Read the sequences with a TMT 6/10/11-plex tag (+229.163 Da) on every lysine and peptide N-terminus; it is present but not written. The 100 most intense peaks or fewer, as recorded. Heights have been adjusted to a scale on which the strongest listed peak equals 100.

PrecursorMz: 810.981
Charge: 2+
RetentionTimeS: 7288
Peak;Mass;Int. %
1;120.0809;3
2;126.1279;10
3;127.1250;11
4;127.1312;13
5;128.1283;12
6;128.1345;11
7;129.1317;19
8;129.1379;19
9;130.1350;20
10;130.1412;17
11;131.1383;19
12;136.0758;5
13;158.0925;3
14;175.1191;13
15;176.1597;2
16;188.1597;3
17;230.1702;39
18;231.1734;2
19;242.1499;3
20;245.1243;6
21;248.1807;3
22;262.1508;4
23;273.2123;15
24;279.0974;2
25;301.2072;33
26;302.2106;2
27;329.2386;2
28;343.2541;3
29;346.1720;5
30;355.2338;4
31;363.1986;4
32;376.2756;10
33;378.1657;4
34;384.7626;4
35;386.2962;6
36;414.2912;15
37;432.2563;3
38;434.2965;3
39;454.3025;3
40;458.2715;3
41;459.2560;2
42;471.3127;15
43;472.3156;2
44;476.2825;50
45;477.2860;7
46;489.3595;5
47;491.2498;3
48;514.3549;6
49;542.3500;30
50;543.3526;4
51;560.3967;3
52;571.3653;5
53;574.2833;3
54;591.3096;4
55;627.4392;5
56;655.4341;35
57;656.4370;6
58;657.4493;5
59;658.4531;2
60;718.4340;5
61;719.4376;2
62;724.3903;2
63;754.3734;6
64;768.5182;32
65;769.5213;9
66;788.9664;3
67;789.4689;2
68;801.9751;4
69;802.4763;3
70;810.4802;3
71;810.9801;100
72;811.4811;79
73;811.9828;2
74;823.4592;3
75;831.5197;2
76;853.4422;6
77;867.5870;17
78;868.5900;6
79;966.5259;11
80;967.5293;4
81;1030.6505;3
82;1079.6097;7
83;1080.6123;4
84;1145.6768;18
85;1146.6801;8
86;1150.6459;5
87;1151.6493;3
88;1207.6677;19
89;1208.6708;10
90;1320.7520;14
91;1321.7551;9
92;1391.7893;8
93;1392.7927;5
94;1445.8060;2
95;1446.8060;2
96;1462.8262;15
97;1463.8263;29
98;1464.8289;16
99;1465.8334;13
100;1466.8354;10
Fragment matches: y1 (175.12), y2 (262.15), y3 (363.20), y4 (476.28), y5 (591.31), y6 (754.37), y7 (853.44), y8 (966.53), y9 (1079.61), y10 (1150.65), y11 (1207.67), y12 (1320.75), b1 (301.21), b2 (414.29), b3 (471.31), b4 (542.35), b5 (655.43), b6 (768.52), b7 (867.59), b8 (1030.65), b9 (1145.68), y1-NH3 (158.09), y2-NH3 (245.12), y3-NH3 (346.17), y4-H2O (458.27), y4-NH3 (459.26), y5-NH3 (574.28), a1 (273.21), a2 (386.30), a4 (514.35), a5 (627.44), prec-H2O^2+ (801.98), prec^2+ (810.98), int(LGA) (242.15), int(YD) (279.10), int(LGAI) (355.23), int(VYD) (378.17), int(LVYD) (491.25), immonium Y (136.08), tag ion (230.17), reporter ion (126.13), reporter ion (127.13), reporter ion (127.13), reporter ion (128.13), reporter ion (128.13), reporter ion (129.13), reporter ion (129.14), reporter ion (130.14), reporter ion (130.14), reporter ion (131.14), tag ion iso1 (231.17), b1 iso1 (302.21), b3 iso1 (472.32), y4 iso1 (477.29), b4 iso1 (543.35), b5 iso1 (656.44), b6 iso1 (769.52), prec-H2O^2+ iso1 (802.48), prec^2+ iso1 (811.48), prec^2+ iso2 (811.98), b7 iso1 (868.59), y8 iso1 (967.53), y9 iso1 (1080.61), b9 iso1 (1146.68), y10 iso1 (1151.65), y11 iso1 (1208.67), y12 iso1 (1321.76)
Best match: ALGAILVYDITSR
Assignment confidence: confident
PTMs: only the fixed ones | Explained intensity: 83% | Cleavages seen: 12 of 12 | From protein: Rab-related protein 4 (Rab18, O18337) | Organism: Drosophila melanogaster | Order not shown by the fragments: none

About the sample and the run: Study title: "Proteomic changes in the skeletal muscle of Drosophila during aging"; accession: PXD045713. Sample from Drosophila melanogaster. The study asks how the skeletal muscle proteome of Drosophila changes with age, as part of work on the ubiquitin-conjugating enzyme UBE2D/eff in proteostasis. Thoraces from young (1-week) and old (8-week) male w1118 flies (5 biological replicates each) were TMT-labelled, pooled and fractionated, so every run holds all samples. The sample: run type: fraction series; strain: w1118; material: thorax (skeletal muscle), male; mixed conditions: age 1 week and 8 weeks; fraction: 15. The proteins had been digested by trypsin. Run on Orbitrap Fusion, fragmented with HCD.